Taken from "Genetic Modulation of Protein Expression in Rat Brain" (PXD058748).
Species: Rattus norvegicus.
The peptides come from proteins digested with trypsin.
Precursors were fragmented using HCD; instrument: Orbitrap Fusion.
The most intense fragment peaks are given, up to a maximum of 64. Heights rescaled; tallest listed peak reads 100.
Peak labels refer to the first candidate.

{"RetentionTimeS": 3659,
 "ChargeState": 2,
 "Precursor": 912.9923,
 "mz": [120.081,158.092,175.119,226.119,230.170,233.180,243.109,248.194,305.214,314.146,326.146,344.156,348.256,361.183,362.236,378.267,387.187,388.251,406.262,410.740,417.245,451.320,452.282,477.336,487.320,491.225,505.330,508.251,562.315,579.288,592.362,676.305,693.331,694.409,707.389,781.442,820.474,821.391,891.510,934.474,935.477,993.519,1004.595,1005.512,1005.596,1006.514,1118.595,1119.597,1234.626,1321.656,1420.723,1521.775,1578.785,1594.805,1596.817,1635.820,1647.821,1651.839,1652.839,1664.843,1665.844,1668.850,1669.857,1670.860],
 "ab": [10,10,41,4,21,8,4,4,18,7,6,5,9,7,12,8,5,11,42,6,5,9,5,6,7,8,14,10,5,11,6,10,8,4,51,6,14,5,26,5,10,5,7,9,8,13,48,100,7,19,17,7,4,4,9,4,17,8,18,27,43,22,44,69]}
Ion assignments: 175.119 -> y1 +R, 361.183 -> y3 +GE, 508.251 -> y4 +F, 579.288 -> y5 +A, 693.331 -> y6 +N, 821.391 -> y7 +Q, 934.474 -> y8 +L, 1005.512 -> y9 +A, 1118.595 -> y10 +L, 406.262 -> b1 +(tmtpro)-T, 505.330 -> b2 +V, 592.362 -> b3 +S, 707.389 -> b4 +D, 820.474 -> b5 +L, 891.510 -> b6 +A, 1004.595 -> b7 +L, 158.092 -> y1-NH3, 344.156 -> y3-NH3, 491.225 -> y4-NH3, 676.305 -> y6-NH3, 487.320 -> b2-H2O, 378.267 -> a1, 477.336 -> a2, 314.146 -> internal QNA, 387.187 -> internal SDLA, 120.081 -> immonium F, 305.214 -> intact tag, 1005.596 -> b7 13C
Proposed peptide: (tmtpro)-TVSDLALQNAFGER 99%
Modified residues: a TMTpro tag on the N-terminus
Chemical formula: C73[13C]7H130N20[15N]2O26
Precursor error: -0.1 ppm
Bonds covered: 12 of 13
Source protein: Prickle planar cell polarity protein 2 (Prickle2, A0ABK0LLG8)
Protein's organism: Rattus norvegicus